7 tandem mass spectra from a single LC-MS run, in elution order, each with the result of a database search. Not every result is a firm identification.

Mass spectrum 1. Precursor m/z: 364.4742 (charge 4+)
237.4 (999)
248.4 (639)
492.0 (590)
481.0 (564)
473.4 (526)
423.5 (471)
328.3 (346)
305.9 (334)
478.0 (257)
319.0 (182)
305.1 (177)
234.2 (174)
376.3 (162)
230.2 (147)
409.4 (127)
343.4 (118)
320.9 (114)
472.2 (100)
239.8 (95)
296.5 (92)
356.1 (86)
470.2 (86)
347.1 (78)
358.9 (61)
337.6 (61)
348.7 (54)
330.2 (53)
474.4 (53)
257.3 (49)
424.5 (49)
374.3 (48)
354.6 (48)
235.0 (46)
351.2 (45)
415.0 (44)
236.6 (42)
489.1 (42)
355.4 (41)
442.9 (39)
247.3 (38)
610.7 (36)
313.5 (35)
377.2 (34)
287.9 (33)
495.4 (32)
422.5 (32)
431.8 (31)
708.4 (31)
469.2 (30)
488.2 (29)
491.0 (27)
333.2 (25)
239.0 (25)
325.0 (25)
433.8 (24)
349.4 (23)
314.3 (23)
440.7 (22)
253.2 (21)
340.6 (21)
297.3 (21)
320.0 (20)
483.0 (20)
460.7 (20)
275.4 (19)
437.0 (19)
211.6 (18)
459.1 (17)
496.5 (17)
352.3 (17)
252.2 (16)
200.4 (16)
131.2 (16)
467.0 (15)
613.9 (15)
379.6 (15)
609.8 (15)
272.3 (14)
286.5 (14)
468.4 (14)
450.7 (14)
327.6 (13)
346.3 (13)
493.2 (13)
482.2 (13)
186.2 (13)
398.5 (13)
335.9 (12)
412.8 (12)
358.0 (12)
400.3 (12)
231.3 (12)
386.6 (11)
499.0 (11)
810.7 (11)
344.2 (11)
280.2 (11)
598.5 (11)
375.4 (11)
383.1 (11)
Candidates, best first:
1) K(+229.16)HNVHHPK(+229.16) (prob. 65%)
2) (+229.16)-KHNVHHPK(+229.16) (prob. 15%)
Matched peaks for the leading candidate: 376.3 -> y1 +K(+229.16), 473.4 -> y2 +P, 237.4 -> y2²⁺, 374.3 -> y4²⁺ +HH, 481.0 -> y6²⁺ +NV, 320.9 -> y6³⁺, 495.4 -> b2 +K(+229.16)H, 248.4 -> b2²⁺, 305.1 -> b3²⁺ +N, 708.4 -> b4 +V, 423.5 -> b5²⁺ +H, 492.0 -> b6²⁺ +H, 328.3 -> b6³⁺, 377.2 -> y1+i, 474.4 -> y2+i

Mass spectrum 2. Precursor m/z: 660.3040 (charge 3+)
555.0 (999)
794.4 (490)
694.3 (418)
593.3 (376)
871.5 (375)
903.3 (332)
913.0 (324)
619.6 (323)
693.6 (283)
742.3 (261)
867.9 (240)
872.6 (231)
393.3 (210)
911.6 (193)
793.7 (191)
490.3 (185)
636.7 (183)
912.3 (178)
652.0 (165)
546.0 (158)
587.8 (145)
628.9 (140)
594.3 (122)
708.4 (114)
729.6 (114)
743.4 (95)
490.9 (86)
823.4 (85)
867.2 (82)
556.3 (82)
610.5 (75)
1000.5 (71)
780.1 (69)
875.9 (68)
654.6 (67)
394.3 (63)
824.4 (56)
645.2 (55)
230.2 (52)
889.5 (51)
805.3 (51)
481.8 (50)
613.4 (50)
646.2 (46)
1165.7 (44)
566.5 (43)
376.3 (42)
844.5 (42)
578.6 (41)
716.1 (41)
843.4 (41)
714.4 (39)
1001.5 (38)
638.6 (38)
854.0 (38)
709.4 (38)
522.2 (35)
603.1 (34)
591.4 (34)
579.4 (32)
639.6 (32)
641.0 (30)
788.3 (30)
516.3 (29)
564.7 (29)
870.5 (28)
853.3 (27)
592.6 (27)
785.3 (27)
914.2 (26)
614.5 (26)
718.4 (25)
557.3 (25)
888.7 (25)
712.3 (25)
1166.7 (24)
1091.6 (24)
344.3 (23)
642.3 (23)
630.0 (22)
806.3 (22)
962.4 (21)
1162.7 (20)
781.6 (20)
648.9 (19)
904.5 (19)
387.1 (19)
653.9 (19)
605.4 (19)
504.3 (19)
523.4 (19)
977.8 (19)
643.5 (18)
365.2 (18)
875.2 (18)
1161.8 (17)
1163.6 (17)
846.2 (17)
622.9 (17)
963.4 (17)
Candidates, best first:
1) (+229.16)-YYGEEERN(+0.98)DAEFAR (prob. 98%)
Monoisotopic mass: 1977.8907 Da
Explained intensity: 58%
Protein match: Phosphoglycerate kinase (PGK, A0SNX2)
Matched peaks: 522.2 -> y4, 593.3 -> y5 +A, 708.4 -> y6 +D, 823.4 -> y7 +N(+0.98), 490.3 -> y8²⁺ +R, 555.0 -> y9²⁺ +E, 619.6 -> y10²⁺ +E, 556.3 -> b2 +(+229.16)-YY, 613.4 -> b3 +G, 742.3 -> b4 +E, 871.5 -> b5 +E, 1000.5 -> b6 +E, 636.7 -> b8²⁺ +RN(+0.98), 694.3 -> b9²⁺ +D, 729.6 -> b10²⁺ +A, 867.9 -> b12²⁺ +EF, 903.3 -> b13²⁺ +A, 376.3 -> y3-NH3, 1091.6 -> y9-NH3, 546.0 -> y9-H2O²⁺, 393.3 -> y3 or b1, 793.7 -> y13²⁺ or b11²⁺, 557.3 -> b2+i, 594.3 -> y5+i, 614.5 -> b3+i, 709.4 -> y6+i, 743.4 -> b4+i, 824.4 -> y7+i, 872.6 -> b5+i, 1001.5 -> b6+i

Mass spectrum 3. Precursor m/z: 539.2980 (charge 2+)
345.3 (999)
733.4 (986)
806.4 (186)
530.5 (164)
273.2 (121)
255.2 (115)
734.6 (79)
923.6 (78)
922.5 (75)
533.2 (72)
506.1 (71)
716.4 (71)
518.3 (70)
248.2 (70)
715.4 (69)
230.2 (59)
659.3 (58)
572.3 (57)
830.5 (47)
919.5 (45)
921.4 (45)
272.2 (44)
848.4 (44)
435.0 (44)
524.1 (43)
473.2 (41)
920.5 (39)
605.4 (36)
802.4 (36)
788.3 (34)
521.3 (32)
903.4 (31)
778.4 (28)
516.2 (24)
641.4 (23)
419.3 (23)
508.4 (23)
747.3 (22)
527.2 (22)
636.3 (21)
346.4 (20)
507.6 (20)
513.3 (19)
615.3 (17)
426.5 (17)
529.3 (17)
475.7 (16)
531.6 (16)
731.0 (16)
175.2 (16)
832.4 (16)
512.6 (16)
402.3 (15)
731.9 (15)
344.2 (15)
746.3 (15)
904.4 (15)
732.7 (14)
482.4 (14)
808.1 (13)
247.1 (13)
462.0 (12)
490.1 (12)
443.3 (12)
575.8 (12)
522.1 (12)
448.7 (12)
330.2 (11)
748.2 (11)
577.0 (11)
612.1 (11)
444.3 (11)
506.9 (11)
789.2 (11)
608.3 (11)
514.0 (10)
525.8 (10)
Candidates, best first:
1) (+229.16)-N(+0.98)QVSFPR (prob. 95%)
Monoisotopic mass: 1076.5817 Da
Explained intensity: 65%
Protein match: Ribosomal protein L15 (PAPYR_7334, A0ABQ8UDB3)
Matched peaks: 272.2 -> y2 +PR, 419.3 -> y3 +F, 605.4 -> y5 +VS, 733.4 -> y6 +Q, 345.3 -> b1 +(+229.16)-N(+0.98), 473.2 -> b2 +Q, 572.3 -> b3 +V, 659.3 -> b4 +S, 806.4 -> b5 +F, 903.4 -> b6 +P, 255.2 -> y2-NH3, 715.4 -> y6-H2O, 716.4 -> y6-NH3, 641.4 -> b4-H2O, 778.4 -> a5, 530.5 -> precursor-H2O²⁺, 734.6 -> y6+i, 904.4 -> b6+i

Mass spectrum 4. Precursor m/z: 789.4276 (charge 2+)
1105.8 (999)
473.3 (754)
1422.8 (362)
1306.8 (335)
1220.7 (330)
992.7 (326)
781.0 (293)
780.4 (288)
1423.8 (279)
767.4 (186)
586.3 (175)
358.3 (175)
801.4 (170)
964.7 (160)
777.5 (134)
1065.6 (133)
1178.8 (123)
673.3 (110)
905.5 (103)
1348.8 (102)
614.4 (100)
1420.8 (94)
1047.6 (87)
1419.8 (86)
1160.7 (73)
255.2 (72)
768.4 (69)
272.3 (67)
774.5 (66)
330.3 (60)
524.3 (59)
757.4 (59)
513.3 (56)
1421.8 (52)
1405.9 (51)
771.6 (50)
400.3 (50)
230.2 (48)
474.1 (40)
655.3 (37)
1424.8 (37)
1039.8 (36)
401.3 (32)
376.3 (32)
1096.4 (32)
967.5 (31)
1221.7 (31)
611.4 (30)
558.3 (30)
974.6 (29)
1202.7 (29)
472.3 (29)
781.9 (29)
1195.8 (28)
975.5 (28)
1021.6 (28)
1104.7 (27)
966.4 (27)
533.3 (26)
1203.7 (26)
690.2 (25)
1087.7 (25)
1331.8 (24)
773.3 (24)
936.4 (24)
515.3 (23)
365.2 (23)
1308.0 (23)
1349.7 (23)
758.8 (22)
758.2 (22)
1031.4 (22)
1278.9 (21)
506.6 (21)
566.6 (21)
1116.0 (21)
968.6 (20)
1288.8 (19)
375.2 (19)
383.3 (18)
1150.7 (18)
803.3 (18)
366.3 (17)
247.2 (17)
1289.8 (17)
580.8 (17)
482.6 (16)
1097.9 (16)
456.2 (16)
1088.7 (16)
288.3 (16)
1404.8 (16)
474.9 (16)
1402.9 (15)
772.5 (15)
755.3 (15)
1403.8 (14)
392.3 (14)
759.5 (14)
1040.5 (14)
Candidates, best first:
1) (+229.16)-QDLSQYTLQPR (prob. 99%)
Monoisotopic mass: 1576.8412 Da
Explained intensity: 62%
Protein match: Ribonucleases P/MRP protein subunit RPP25 (PAPYR_6540, A0ABQ8UJH5)
Matched peaks: 272.3 -> y2 +PR, 400.3 -> y3 +Q, 513.3 -> y4 +L, 614.4 -> y5 +T, 777.5 -> y6 +Y, 905.5 -> y7 +Q, 992.7 -> y8 +S, 1105.8 -> y9 +L, 1220.7 -> y10 +D, 358.3 -> b1 +(+229.16)-Q, 473.3 -> b2 +D, 586.3 -> b3 +L, 673.3 -> b4 +S, 801.4 -> b5 +Q, 964.7 -> b6 +Y, 1065.6 -> b7 +T, 1178.8 -> b8 +L, 1306.8 -> b9 +Q, 255.2 -> y2-NH3, 974.6 -> y8-H2O, 1087.7 -> y9-H2O, 1202.7 -> y10-H2O, 1047.6 -> b7-H2O, 1160.7 -> b8-H2O, 330.3 -> a1, 558.3 -> a3, 780.4 -> precursor-H2O²⁺, 474.1 -> b2+i, 1221.7 -> y10+i, 1308.0 -> b9+i

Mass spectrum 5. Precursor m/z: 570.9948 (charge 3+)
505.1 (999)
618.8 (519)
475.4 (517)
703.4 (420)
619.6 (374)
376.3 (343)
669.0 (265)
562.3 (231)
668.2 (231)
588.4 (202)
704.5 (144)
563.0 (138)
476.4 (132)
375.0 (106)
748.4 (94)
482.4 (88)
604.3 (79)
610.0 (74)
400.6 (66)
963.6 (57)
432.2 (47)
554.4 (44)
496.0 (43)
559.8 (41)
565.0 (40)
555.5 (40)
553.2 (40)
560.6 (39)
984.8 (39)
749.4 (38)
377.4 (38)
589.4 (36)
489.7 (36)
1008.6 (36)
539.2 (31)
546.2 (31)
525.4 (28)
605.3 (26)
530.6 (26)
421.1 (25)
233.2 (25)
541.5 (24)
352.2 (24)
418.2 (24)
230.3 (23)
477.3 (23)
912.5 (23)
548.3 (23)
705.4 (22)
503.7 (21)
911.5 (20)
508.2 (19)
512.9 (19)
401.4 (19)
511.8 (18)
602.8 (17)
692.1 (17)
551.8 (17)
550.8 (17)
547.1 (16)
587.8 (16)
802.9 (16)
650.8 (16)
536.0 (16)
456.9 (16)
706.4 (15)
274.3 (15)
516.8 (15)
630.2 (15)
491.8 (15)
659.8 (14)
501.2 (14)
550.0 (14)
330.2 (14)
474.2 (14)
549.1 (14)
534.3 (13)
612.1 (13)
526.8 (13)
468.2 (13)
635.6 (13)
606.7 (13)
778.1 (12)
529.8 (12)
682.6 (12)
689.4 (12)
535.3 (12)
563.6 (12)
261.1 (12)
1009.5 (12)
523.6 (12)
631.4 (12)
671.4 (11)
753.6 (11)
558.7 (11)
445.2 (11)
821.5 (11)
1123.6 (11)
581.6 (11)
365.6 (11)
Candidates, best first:
1) K(+229.16)MDVPYC(+57.02)IVK(+229.16) (prob. 95%)
Monoisotopic mass: 1709.9614 Da
Explained intensity: 66%
Protein match: 60S ribosomal protein L7a (PAPYR_7921, Q3SAE0)
Matched peaks: 376.3 -> y1 +K(+229.16), 475.4 -> y2 +V, 588.4 -> y3 +I, 748.4 -> y4 +C(+57.02), 375.0 -> y4²⁺, 911.5 -> y5 +Y, 1008.6 -> y6 +P, 505.1 -> y6²⁺, 554.4 -> y7²⁺ +V, 604.3 -> b3 +K(+229.16)MD, 703.4 -> b4 +V, 352.2 -> b4²⁺, 963.6 -> b6 +PY, 482.4 -> b6²⁺, 562.3 -> b7²⁺ +C(+57.02), 618.8 -> b8²⁺ +I, 553.2 -> b7-H2O²⁺, 668.2 -> b9²⁺ or y9-H2O²⁺, 377.4 -> y1+i, 476.4 -> y2+i, 589.4 -> y3+i, 605.3 -> b3+i, 704.5 -> b4+i, 749.4 -> y4+i, 1009.5 -> y6+i

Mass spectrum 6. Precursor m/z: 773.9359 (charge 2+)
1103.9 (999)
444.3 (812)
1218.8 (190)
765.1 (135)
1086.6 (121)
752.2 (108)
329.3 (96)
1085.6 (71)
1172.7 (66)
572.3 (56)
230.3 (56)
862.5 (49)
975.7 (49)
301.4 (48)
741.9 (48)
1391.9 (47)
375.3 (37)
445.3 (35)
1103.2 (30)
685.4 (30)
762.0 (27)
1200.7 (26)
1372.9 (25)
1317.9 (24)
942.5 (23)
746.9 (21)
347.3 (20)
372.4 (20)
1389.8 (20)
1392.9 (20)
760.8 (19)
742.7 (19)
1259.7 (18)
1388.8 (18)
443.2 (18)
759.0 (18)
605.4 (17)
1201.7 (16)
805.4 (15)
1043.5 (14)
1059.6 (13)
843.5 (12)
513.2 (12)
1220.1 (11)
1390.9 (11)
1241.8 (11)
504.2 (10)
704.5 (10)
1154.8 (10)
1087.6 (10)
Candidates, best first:
1) (+229.16)-VN(+0.98)QIGTVTESIR (prob. 85%)
2) (+229.16)-VNQ(+0.98)IGTVTESIR (prob. 15%)
Monoisotopic mass: 1545.8565 Da
Explained intensity: 81%
Protein match: phosphopyruvate hydratase (PAPYR_1396, A0SNX4)
Matched peaks for the leading candidate: 375.3 -> y3 +SIR, 605.4 -> y5 +TE, 862.5 -> y8 +GTV, 975.7 -> y9 +I, 1103.9 -> y10 +Q, 1218.8 -> y11 +N(+0.98), 329.3 -> b1 +(+229.16)-V, 444.3 -> b2 +N(+0.98), 572.3 -> b3 +Q, 685.4 -> b4 +I, 843.5 -> b6 +GT, 942.5 -> b7 +V, 1172.7 -> b9 +TE, 1259.7 -> b10 +S, 1372.9 -> b11 +I, 1085.6 -> y10-H2O, 1086.6 -> y10-NH3, 1200.7 -> y11-H2O, 301.4 -> a1, 765.1 -> precursor-H2O²⁺, 445.3 -> b2+i, 1087.6 -> y10-NH3+i

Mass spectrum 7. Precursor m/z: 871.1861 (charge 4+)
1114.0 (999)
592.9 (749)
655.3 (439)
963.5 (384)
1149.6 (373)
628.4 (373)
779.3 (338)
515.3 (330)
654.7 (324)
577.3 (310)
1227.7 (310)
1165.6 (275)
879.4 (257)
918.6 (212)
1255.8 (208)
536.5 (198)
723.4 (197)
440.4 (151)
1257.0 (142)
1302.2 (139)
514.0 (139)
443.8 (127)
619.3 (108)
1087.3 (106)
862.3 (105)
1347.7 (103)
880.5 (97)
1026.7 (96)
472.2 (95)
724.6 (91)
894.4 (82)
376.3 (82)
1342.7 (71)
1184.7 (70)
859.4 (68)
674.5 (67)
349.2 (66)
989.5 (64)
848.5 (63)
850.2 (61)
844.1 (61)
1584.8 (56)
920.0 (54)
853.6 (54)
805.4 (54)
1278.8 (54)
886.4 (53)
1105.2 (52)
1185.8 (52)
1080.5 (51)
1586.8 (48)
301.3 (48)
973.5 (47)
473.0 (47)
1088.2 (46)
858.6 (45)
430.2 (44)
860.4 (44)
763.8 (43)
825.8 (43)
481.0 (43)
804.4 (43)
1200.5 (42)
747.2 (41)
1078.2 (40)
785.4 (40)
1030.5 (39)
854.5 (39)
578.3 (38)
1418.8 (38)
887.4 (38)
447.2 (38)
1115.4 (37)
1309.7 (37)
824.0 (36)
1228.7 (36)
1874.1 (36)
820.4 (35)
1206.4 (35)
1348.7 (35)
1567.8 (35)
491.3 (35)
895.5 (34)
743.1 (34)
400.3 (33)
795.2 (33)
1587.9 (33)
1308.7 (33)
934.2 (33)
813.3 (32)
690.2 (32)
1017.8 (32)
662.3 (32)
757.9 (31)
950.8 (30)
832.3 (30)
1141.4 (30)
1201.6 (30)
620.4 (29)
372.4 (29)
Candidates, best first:
1) (+229.16)-APPPMYGQLAPTQQM(+15.99)MGQPGQFPYGADK(+229.16) as its M+1 isotope (prob. 35%)
2) (+229.16)-APPPMYGQLAPTQQMM(+15.99)GQPGQFPYGADK(+229.16) as its M+1 isotope (prob. 25%)
3) (+229.16)-APPPMYGQLAPTQQM(+15.99)MGQPGQ(+0.98)FPYGADK(+229.16) (prob. 25%)
Protein match: Polypyrimidine tract-binding protein 3 (PAPYR_406, A0ABQ8UZY9)
Matched peaks for the leading candidate: 376.3 -> y1 +K(+229.16), 491.3 -> y2 +D, 619.3 -> y4 +GA, 879.4 -> y6 +PY, 440.4 -> y6²⁺, 1026.7 -> y7 +F, 514.0 -> y7²⁺, 1308.7 -> y10 +PGQ, 655.3 -> y10²⁺, 1114.0 -> y18²⁺, 301.3 -> b1 +(+229.16)-A, 723.4 -> b5, 443.8 -> b6²⁺ +Y, 472.2 -> b7²⁺ +G, 536.5 -> b8²⁺ +Q, 1184.7 -> b9 +L, 592.9 -> b9²⁺, 1255.8 -> b10 +A, 628.4 -> b10²⁺, 1087.3 -> b18²⁺, 862.3 -> y6-NH3, 1227.7 -> a10 or b21²⁺, 620.4 -> y4+i, 880.5 -> y6+i, 1185.8 -> b9+i, 1257.0 -> b10+i

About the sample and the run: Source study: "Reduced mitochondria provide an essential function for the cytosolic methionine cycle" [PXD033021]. The analysed material came from Paratrimastix pyriformis. Experimental condition: material: cells; tmt channels: differential centrifugation subcellular fractions (LOPIT). Protein cleavage by trypsin. Tandem mass spectra were obtained on Orbitrap Fusion by means of CID fragmentation. Fragment tolerance: 0.5 m/z.